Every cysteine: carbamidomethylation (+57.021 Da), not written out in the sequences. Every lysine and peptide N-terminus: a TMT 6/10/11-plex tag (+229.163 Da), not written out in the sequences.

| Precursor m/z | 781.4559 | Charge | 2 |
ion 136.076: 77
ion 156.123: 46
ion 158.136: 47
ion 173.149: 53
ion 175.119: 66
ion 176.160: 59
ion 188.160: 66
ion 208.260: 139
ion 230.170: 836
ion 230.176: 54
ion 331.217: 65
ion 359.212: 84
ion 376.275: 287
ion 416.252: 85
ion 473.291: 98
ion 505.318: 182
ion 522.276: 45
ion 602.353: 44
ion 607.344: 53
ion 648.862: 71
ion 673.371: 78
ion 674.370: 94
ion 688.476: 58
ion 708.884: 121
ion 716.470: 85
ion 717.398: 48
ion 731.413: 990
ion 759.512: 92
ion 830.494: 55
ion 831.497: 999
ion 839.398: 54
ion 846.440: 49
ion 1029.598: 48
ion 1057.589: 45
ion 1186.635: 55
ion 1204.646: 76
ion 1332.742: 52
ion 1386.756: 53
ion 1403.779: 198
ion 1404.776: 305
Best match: EKDPEEK [99%]
Modified residues: only the fixed ones; Calculated mass: 1560.8968 Da; Precursor error: +0.3 ppm; Backbone bonds with an ion: 5 of 6; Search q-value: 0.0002; Source protein: Histone deacetylase 1 (HDAC1, Q13547); Taxon: Homo sapiens
Peak identities:
ion	m/z
y1	376.275
y2	505.318
y4	731.413
y5	846.440
y6 2+	602.353
b1	359.212
b2	716.470
b3	831.497
b5	1057.589
b6	1186.635
a1	331.217
a2	688.476
a5	1029.598
int(KD)	473.291
cleaved tag	230.170

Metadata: The sample was obtained from Homo sapiens. Recorded for this sample: run type: fraction series; material: cells; fraction: 2. Proteolysis: trypsin. Note that the data were acquired on Q Exactive HF with HCD fragmentation.